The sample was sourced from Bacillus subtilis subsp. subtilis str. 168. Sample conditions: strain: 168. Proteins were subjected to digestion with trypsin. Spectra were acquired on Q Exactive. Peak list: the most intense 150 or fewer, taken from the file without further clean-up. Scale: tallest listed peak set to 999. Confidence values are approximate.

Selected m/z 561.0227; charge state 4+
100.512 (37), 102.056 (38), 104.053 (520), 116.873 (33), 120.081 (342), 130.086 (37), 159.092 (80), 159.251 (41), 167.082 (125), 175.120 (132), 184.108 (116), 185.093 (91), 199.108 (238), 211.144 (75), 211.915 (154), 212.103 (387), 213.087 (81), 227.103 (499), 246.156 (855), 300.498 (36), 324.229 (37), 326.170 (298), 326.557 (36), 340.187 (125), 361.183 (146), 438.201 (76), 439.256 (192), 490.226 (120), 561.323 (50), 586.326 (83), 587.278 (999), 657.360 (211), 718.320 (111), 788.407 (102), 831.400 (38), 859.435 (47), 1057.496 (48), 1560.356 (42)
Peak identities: y1 +R at 175.12; y2 +A at 246.16; y3 +D at 361.18; y4 +E at 490.23; y5 +P at 587.28; y6 +M at 718.32; y7 +I at 831.40; y9 +PE at 1057.50; b2 +DP at 213.09; b3 +I at 326.17; b4 +I at 439.26; b5 +F at 586.33; b6 +A at 657.36; b7 +M at 788.41; b8 +A at 859.44; a2 at 185.09; internal NP-CO at 184.11; internal PE-CO at 199.11; internal PI at 211.14; internal NP at 212.10; internal PE at 227.10; internal PII at 324.23; internal PEI at 340.19; internal PNPE at 438.20; E immonium at 102.06; M immonium at 104.05; F immonium at 120.08
Peptide call: DPIIFAMANPNPEIMPEDAR (almost certain)
Theoretical neutral mass: 2240.0606 Da
Precursor mass error: +0.5 ppm
Species: Bacillus subtilis
Residues whose order the peaks leave open: D1-P2, N9-N11, P12-E13